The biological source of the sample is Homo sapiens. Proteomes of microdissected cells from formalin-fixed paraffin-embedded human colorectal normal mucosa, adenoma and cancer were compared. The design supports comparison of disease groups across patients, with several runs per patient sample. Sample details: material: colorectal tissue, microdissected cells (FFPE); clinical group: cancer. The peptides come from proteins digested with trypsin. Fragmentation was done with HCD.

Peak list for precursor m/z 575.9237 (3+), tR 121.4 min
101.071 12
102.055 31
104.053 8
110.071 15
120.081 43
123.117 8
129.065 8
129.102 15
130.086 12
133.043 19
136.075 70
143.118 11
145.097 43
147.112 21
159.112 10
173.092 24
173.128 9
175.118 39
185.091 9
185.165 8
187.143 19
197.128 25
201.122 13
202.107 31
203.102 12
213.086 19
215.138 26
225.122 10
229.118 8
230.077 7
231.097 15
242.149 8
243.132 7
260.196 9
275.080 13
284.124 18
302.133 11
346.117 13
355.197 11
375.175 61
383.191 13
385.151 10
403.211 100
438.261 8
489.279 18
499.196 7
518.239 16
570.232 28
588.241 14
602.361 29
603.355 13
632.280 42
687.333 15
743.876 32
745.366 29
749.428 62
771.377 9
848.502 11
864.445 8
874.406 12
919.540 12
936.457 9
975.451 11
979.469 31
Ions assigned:
175.118  y1 +R
403.211  y3 +PM
202.107  y3 2+
518.239  y4 +D
632.280  y5 +N
745.366  y6 +L
874.406  y7 +E
975.451  y8 +T
243.132  b2 +EI
588.241  b5 +C(+57.02)NA
225.122  b2-H2O
385.151  b3-H2O
499.196  b4-H2O
570.232  b5-H2O
102.055  a1
215.138  a2
375.175  a3
185.091  internal DP-CO
203.102  internal TE-CO
213.086  internal DP
230.077  internal ND
231.097  internal TE
275.080  internal C(+57.02)N
346.117  internal C(+57.02)NA
104.053  imm(M)
133.043  imm(C(cam))
136.075  imm(Y)
Assignment: EIC(+57.02)NAYTELNDPMR
Confidence: secure, 99%
Mods: carbamidomethylation on C3; Calculated monoisotopic mass: 1724.7498 Da; Mass error: -0.3 ppm; Share of listed intensity explained: 51%; Protein: Lysine--tRNA ligase (KARS1, Q15046); Location: 494-507